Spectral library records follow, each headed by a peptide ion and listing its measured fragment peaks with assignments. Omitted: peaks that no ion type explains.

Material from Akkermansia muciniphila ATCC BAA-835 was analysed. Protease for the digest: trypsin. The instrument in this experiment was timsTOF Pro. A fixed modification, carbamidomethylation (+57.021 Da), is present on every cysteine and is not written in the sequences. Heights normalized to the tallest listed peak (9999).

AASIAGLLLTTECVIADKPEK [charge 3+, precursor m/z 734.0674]
m/z: 230.112; i: 657; id: b3
m/z: 272.157; i: 585; id: int(ASI)
m/z: 315.201; i: 1167; id: a4
m/z: 325.188; i: 2368; id: b4-H2O
m/z: 343.194; i: 1249; id: b4
m/z: 414.232; i: 692; id: b5
m/z: 501.301; i: 1742; id: y4
m/z: 695.848; i: 892; id: y12^2
m/z: 697.420; i: 334; id: b8
m/z: 728.065; i: 1398; id: parent-H2O^3
m/z: 743.381; i: 365; id: y13-H2O^2
m/z: 792.487; i: 692; id: b9-H2O
m/z: 800.449; i: 520; id: y7
m/z: 920.998; i: 348; id: y17-NH3^2
m/z: 1059.559; i: 320; id: y9
m/z: 1503.772; i: 2334; id: y13
m/z: 1616.853; i: 3735; id: y14
m/z: 1729.940; i: 1150; id: y15
m/z: 1786.954; i: 9657; id: y16
m/z: 1857.991; i: 9999; id: y17
m/z: 1971.064; i: 1559; id: y18
m/z: 2058.106; i: 4255; id: y19
m/z: 2200.176; i: 1655; id: parent
ID confidence: high, 99%

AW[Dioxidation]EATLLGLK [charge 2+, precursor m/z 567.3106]
m/z: 242.186; i: 329; id: y2-H2O
m/z: 262.120; i: 648; id: a2
m/z: 286.177; i: 455; id: int(ATL)
m/z: 290.110; i: 2297; id: b2
m/z: 302.135; i: 493; id: int(EAT)
m/z: 317.217; i: 2663; id: y3
m/z: 348.120; i: 2724; id: int(W[Dioxidation]E)
m/z: 412.290; i: 308; id: y4-H2O
m/z: 419.156; i: 2812; id: b3
m/z: 430.300; i: 3132; id: y4
m/z: 490.193; i: 352; id: b4
m/z: 522.786; i: 343; id: y9-H2O^2
m/z: 531.791; i: 1420; id: y9^2
m/z: 543.386; i: 2400; id: y5
m/z: 558.803; i: 601; id: parent-NH3^2
m/z: 591.237; i: 584; id: b5
m/z: 644.432; i: 4550; id: y6
m/z: 715.469; i: 7446; id: y7
m/z: 826.497; i: 2086; id: y8-H2O
m/z: 844.509; i: 9999; id: y8
m/z: 856.409; i: 399; id: b8-H2O
ID confidence: fairly high, 90%